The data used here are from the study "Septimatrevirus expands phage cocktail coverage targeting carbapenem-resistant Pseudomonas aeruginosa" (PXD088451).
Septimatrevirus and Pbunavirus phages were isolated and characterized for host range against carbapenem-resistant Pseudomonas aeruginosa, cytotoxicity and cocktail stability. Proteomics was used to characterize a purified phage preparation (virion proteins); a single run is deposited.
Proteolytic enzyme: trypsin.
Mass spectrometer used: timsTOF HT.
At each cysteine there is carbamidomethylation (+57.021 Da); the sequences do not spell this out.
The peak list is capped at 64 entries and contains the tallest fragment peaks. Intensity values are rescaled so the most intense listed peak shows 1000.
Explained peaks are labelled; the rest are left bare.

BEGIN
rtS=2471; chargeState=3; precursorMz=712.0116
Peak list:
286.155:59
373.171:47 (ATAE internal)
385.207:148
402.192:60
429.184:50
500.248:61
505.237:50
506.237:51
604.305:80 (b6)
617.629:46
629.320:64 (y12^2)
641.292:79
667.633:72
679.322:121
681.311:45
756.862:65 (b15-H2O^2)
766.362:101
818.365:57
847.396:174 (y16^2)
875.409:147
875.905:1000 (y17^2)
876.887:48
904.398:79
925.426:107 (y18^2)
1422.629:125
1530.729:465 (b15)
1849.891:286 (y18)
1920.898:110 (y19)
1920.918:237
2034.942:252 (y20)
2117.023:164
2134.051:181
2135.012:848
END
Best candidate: VNAVGYGESRPVADN(deam)ATAEGR
ID confidence: speculative
Neutral mass: 2133.013 Da